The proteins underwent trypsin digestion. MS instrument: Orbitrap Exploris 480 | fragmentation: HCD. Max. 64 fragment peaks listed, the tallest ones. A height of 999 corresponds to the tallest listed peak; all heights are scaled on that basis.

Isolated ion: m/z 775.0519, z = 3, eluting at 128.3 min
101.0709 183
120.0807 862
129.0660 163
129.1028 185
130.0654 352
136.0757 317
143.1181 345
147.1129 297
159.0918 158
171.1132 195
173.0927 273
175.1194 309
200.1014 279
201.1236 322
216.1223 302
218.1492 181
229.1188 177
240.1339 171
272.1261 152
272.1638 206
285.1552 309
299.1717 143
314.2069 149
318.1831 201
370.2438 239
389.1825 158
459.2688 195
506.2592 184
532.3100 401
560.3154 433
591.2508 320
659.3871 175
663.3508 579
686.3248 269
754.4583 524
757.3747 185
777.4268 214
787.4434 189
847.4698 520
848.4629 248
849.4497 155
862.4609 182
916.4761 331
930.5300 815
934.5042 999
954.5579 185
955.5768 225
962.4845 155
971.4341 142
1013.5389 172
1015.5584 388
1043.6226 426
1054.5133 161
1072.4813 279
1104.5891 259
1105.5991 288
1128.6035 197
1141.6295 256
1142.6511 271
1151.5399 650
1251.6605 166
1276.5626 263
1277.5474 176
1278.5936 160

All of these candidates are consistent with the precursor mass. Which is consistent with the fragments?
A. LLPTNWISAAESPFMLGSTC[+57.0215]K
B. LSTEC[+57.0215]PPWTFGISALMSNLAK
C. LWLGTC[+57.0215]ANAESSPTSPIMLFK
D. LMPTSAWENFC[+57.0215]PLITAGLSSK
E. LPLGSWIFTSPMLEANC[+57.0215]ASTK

LSTEC[+57.0215]PPWTFGISALMSNLAK, labeled B. b and y ions matched: 1 for A, 12 for B, 1 for C, 1 for D and 2 for E.

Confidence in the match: very strong
Interpreted peaks: 120.08 imm. F; 129.10 y1-18; 147.11 y1; 159.09 imm. W; 201.12 b2; 218.15 y2; 299.17 int NLA; 314.21 y3-17; 318.18 int FGI; 532.31 y5; 591.25 b5; 663.35 y6; 847.47 y8; 916.48 y9-18; 934.50 y9; 971.43 b8; 1072.48 b9; 1251.66 y12; 1276.56 b11
Probable second peptide in the scan: AAPVTGADEIASLLVEQVTGQVR (3+, m/z 775.42): 175.12 y1; 240.13 b3; 459.27 y4; 560.32 y5; 659.39 y6; 787.44 y7; 1015.56 y9